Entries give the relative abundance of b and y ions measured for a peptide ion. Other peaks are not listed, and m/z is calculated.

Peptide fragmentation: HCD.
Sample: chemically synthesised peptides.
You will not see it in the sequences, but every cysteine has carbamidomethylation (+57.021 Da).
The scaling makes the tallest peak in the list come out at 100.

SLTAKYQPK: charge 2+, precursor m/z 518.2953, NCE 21
MZ=147.113|INT=1.0 = y1
MZ=201.123|INT=28.0 = b2
MZ=244.166|INT=28.0 = y2
MZ=302.171|INT=15.0 = b3
MZ=367.713|INT=2.0 = y6²⁺
MZ=372.224|INT=2.0 = y3
MZ=373.208|INT=5.0 = b4
MZ=396.716|INT=1.0 = b7²⁺
MZ=418.237|INT=100.0 = y7²⁺
MZ=474.779|INT=7.0 = y8²⁺
MZ=535.287|INT=27.0 = y4
MZ=663.382|INT=19.0 = y5
MZ=734.420|INT=26.0 = y6
MZ=792.425|INT=25.0 = b7
MZ=835.467|INT=61.0 = y7

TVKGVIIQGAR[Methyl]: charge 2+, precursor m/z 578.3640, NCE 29
MZ=189.135|INT=4.0 = y1
MZ=201.123|INT=8.0 = b2
MZ=317.193|INT=3.0 = y3
MZ=386.240|INT=4.0 = b4
MZ=445.252|INT=6.0 = y4
MZ=478.306|INT=100.0 = y9²⁺
MZ=485.308|INT=9.0 = b5
MZ=527.840|INT=3.0 = y10²⁺
MZ=558.336|INT=15.0 = y5
MZ=598.392|INT=3.0 = b6
MZ=671.420|INT=28.0 = y6
MZ=711.476|INT=1.0 = b7
MZ=770.488|INT=11.0 = y7
MZ=827.510|INT=61.0 = y8
MZ=955.605|INT=22.0 = y9

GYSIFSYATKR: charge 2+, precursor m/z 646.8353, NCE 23
MZ=175.119|INT=7.0 = y1
MZ=221.092|INT=15.0 = b2
MZ=308.124|INT=31.0 = b3
MZ=436.735|INT=18.0 = y7²⁺
MZ=475.299|INT=8.0 = y4
MZ=493.277|INT=34.0 = y8²⁺
MZ=536.793|INT=72.0 = y9²⁺
MZ=618.325|INT=5.0 = y10²⁺
MZ=725.394|INT=68.0 = y6
MZ=872.462|INT=100.0 = y7
MZ=985.547|INT=7.0 = y8
MZ=1072.579|INT=26.0 = y9

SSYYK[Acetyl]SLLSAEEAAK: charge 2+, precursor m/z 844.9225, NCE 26
MZ=147.113|INT=5.0 = y1
MZ=175.071|INT=1.0 = b2
MZ=218.150|INT=5.0 = y2
MZ=289.187|INT=7.0 = y3
MZ=338.135|INT=19.0 = b3
MZ=418.230|INT=7.0 = y4
MZ=501.198|INT=9.0 = b4
MZ=547.272|INT=9.0 = y5
MZ=594.827|INT=9.0 = y11²⁺
MZ=618.309|INT=14.0 = y6
MZ=671.304|INT=9.0 = b5
MZ=676.359|INT=17.0 = y12²⁺
MZ=705.341|INT=49.0 = y7
MZ=757.891|INT=13.0 = y13²⁺
MZ=801.406|INT=1.0 = y14²⁺
MZ=818.425|INT=49.0 = y8
MZ=871.420|INT=4.0 = b7
MZ=931.509|INT=25.0 = y9
MZ=984.504|INT=3.0 = b8
MZ=1018.542|INT=100.0 = y10
MZ=1188.647|INT=41.0 = y11
MZ=1351.710|INT=16.0 = y12
MZ=1514.774|INT=2.0 = y13